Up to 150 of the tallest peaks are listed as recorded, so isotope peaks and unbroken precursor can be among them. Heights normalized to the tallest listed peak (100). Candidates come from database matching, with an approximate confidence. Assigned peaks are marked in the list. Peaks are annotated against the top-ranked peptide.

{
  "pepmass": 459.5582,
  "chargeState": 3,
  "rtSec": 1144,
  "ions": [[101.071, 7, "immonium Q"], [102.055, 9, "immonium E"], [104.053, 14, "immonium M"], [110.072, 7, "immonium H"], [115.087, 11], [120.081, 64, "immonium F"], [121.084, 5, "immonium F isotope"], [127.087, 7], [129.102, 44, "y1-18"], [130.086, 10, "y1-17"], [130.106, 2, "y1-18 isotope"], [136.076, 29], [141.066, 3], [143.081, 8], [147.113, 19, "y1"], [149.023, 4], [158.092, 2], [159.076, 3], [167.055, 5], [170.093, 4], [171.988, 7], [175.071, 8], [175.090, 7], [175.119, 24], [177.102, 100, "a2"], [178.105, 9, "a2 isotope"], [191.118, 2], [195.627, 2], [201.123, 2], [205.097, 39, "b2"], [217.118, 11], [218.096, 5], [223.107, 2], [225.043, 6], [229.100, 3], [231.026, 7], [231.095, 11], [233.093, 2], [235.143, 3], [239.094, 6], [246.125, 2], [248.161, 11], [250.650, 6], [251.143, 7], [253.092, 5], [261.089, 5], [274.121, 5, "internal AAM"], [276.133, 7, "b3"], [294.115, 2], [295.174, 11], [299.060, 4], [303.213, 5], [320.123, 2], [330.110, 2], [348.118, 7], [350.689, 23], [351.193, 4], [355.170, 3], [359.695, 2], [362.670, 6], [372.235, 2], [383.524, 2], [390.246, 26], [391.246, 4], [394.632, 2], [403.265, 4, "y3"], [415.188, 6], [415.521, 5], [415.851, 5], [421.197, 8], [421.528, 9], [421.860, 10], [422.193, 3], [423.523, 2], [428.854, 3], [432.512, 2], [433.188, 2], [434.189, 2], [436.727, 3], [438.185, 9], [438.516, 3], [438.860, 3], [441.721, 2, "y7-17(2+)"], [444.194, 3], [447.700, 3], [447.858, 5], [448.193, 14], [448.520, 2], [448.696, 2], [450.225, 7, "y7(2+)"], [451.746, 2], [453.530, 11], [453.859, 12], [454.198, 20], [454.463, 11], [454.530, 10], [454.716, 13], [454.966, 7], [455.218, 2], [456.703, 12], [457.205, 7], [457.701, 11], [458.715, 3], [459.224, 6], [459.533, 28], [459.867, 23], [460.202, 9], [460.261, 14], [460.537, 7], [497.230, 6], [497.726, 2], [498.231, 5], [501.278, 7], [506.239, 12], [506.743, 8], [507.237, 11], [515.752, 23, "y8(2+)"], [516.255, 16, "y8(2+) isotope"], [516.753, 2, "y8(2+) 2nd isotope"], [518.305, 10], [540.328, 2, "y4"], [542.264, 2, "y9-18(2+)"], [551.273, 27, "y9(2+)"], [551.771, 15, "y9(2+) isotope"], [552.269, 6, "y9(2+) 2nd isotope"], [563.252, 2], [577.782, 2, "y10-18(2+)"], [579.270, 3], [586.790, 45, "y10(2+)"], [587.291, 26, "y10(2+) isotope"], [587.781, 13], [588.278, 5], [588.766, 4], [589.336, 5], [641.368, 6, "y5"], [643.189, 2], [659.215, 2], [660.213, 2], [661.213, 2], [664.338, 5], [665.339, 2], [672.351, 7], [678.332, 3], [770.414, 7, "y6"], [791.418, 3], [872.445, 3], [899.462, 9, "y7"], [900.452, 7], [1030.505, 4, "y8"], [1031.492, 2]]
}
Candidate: GFAAMEETHQKK [very high, 99%]
Modifications: none
Elemental formula: C59H93N17O19S
Monoisotopic mass: 1375.6554 Da
Intensity explained: 41%
Taxon: Homo sapiens
Stretches of unproven order: G1-F2, Q10-K11

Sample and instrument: Sample source (organism): Homo sapiens. Experimental condition: strain: HUVEC; material: endothelial cell lysate immunoprecipitate; genotype: p130Cas 15F mutant overexpression; treatment: VEGF; time: 10 min; extract: p130Cas IP; method: nanoLC-MS/MS Q Exactive, label-free DDA. Proteolysis: trypsin. The fragmentation method was HCD.